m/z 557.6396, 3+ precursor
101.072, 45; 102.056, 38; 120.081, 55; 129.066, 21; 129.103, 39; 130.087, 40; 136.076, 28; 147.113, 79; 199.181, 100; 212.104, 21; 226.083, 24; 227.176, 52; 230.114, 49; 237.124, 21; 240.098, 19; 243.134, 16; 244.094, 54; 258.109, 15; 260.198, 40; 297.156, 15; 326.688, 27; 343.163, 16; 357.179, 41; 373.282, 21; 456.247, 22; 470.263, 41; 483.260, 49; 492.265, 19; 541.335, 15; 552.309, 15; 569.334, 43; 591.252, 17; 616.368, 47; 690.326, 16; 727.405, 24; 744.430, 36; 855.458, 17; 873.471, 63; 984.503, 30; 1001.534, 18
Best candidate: LLENVTQEQNELLK
Estimated confidence: 99%
Elemental formula: C72H123N19O26; Source protein: Nesprin-2 (SYNE2, Q8WXH0); Location: 3979-3992; Protein's organism: Homo sapiens; Observed mass: 1669.897 Da
Fragment assignments:
199.181 a(2)
147.113 y(1)
873.471 y(7)
244.094 EN internal
227.176 b(2)
230.114 TQ internal
616.368 y(5)
101.072 imm. Q
569.334 b(5)
470.263 b(4)
357.179 LEN internal
260.198 y(2)
130.087 y(1)-NH3
129.103 y(1)-H2O
102.056 imm. E
744.430 y(6)
984.503 y(8)-NH3
226.083 EN-H2O internal
727.405 y(6)-NH3
456.247 LENV internal
212.104 TQ-H2O internal
373.282 y(3)
240.098 QE-H2O internal
492.265 y(8)-H2O++
1001.534 y(8)
855.458 y(7)-H2O
243.134 LE internal
343.163 ENV internal
258.109 QE internal
552.309 b(5)-NH3
541.335 a(5)

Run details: The sample was prepared from Homo sapiens. Sample conditions: material: colorectal tissue, microdissected cells (FFPE); clinical group: adenoma. For digestion, trypsin was used. Fragmentation technique: HCD.